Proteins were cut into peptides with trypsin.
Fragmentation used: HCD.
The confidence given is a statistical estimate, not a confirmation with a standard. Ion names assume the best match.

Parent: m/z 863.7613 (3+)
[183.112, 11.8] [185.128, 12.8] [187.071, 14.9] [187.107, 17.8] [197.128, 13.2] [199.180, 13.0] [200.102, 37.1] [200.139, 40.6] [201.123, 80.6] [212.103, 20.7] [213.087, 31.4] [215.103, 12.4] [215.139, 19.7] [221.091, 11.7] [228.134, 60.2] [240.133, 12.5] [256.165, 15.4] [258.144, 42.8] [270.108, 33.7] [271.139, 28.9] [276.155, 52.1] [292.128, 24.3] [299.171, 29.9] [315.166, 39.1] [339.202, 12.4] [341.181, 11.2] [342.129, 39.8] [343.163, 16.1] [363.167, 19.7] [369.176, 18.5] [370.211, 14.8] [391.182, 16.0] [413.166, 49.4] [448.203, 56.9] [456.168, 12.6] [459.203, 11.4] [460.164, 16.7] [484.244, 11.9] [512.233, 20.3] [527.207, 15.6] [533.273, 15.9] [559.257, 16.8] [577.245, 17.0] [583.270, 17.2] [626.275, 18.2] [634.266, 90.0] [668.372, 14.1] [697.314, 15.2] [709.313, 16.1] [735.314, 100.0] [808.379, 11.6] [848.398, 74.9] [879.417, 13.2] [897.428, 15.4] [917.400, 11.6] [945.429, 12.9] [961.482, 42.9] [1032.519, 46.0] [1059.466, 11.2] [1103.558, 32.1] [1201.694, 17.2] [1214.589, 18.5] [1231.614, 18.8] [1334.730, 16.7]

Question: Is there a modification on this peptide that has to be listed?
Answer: No modification to report.

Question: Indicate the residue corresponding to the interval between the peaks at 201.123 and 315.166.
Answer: A gap of 114.043 fits asparagine (N), residue mass 114.043.

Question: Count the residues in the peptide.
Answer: 26 amino acid residues.

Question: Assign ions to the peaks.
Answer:
- y7, 735.314
- y6, 634.266
- b2, 201.123
- y8, 848.398
- internal-IN, 228.134
- y4, 448.203
- y2, 276.155
- internal-PDEA, 413.166
- y10, 1032.519
- y9, 961.482
- y2-H2O, 258.144
- internal-IN-CO, 200.139
- internal-PDE, 342.129
- b3, 315.166
- internal-QA, 200.102
- y11, 1103.558
- internal-PD, 213.087
- internal-AVQ, 299.171
- internal-QAA, 271.139
- internal-AYG, 292.128
- internal-NP, 212.103
- internal-PDEAV, 512.233
- internal-AYGA, 363.167
- internal-LT, 215.139
- y12, 1231.614
- y12-NH3, 1214.589
- internal-PDEAVA, 583.270
- y5, 577.245
- b7-H2O, 709.313
- y3, 391.182
- b9, 897.428
- internal-AAI, 256.165
- internal-GE, 187.071
- internal-LT-H2O, 197.128
- b9-H2O, 879.417
- internal-AI, 185.128
- internal-NPDE, 456.168
- b2-H2O, 183.112
- internal-YG, 221.091
- b8-H2O, 808.379

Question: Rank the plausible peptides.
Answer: SINPDEAVAYGAAVQAAILTGEGDEK
Estimated confidence: 99%